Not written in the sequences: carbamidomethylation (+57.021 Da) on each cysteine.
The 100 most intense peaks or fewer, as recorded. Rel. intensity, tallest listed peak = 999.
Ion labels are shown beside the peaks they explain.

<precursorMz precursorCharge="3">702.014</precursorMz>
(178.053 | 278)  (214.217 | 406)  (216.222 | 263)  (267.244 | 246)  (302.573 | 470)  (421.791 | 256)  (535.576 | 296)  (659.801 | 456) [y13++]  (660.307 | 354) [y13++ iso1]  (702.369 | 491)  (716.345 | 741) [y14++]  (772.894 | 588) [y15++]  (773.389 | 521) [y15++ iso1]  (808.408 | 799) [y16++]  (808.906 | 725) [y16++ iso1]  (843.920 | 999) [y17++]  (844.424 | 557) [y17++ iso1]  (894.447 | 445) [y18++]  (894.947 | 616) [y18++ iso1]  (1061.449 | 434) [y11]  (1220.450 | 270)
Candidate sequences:
#1 GGTTTAAILTRPGGGEGSESRE (fairly high, 90%)
Mods: none
Calculated mass: 2103.0192 Da
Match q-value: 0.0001
Protein: Proteasome subunit alpha type (ASPBRDRAFT_26327, A0A1L9UVM6)
Residues: 277-298
Neutral mass: 2103.020 Da
Order not fixed by the main ion series: G1-T4, T10-R11, P12-E22

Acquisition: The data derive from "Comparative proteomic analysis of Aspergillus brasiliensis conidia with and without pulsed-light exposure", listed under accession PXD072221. The biological material was derived from Aspergillus brasiliensis CBS 101740. Shotgun proteomics compared Aspergillus brasiliensis conidia exposed to a high-fluence pulsed-light treatment (xenon lamp) with untreated conidia, to assess molecular alterations such as oxidative damage. Four biological replicates per condition, label-free. Conditions of this sample: strain: CBS 101740; material: conidia; treatment: pulsed light; dose: 1.24 J/cm2. The protease used was trypsin. Recorded on Q Exactive HF.